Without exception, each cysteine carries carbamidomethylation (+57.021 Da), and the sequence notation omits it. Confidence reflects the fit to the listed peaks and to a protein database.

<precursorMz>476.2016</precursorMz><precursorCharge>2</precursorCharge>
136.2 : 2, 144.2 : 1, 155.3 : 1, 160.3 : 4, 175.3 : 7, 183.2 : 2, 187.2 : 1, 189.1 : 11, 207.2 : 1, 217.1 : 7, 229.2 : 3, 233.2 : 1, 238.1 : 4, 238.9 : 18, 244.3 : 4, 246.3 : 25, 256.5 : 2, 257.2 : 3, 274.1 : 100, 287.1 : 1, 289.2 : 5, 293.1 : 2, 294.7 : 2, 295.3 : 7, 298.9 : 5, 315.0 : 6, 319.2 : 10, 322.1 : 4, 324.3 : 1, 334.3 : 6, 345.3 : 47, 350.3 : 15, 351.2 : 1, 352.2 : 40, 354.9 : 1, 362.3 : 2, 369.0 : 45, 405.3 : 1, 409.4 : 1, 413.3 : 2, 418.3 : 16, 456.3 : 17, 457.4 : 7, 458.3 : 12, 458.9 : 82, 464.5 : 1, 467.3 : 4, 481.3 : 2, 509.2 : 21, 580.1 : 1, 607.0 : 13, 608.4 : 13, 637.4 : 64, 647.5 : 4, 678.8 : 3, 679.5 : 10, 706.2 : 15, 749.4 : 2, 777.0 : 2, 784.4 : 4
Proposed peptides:
1. S(+79.97)FYEVAR [99%]
Error: -1.3 ppm; Bonds covered: 5 of 6; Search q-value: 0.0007; Order taken from the database: Y3-E4
Explained peaks: 175.3 is y_1, 217.1 is b_2-98, 246.3 is y_2, 315.0 is b_2, 319.2 is y_5^2, 345.3 is y_3, 456.3 is y_4-18, 467.3 is prec-18^2, 509.2 is b_4-98, 607.0 is b_4, 608.4 is b_5-98, 637.4 is y_5, 679.5 is b_6-98, 706.2 is b_5, 749.4 is a_6, 784.4 is y_6

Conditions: Sample details: organism: Chlamydomonas reinhardtii; material: cells; genotype: wild type; medium: photoautotrophic, nitrogen-deficient, air with 5% CO2. The proteins underwent trypsin digestion. The spectra were recorded on LTQ Orbitrap. Fragment masses are of low resolution, good to about 0.5 m/z.